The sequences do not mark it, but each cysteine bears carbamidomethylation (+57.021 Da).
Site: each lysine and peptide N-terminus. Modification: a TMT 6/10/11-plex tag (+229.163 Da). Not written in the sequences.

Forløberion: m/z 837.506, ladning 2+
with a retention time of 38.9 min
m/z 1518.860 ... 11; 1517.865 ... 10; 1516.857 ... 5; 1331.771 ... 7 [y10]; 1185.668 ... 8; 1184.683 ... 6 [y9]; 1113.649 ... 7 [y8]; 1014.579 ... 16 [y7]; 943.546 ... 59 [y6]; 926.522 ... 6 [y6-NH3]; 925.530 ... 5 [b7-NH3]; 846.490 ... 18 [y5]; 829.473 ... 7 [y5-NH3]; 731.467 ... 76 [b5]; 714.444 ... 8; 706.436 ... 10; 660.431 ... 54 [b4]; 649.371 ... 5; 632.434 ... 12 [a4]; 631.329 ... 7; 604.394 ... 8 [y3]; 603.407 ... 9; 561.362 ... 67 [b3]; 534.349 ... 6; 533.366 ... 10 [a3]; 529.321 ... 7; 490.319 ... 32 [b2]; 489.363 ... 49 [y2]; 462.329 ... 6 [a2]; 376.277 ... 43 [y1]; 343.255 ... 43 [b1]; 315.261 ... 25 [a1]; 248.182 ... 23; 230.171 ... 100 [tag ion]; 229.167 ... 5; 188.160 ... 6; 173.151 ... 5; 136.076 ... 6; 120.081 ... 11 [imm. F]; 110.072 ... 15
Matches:
- LFAVAPNQN[Deamidated]LK (0.90)
- LFAVAPNQ[Deamidated]NLK (0.05)
Mods: deamidation on N9; Protein: Collagen alpha-2(VI) chain (COL6A2, P12110); Position in protein: 187-197; Taxon: Homo sapiens; Observed mass: 1672.997 Da; Order not shown by the fragments: N7-Q8

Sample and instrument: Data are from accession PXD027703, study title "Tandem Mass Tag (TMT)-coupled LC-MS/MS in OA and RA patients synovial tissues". organism=Homo sapiens. Sample details: run type: fraction series; material: synovial tissue; mixed groups: rheumatoid arthritis pools and osteoarthritis pools; extract: high pH reversed-phase peptide fraction. Digestion protease: trypsin. The mass spectrometer used was Q Exactive, with HCD as the fragmentation method.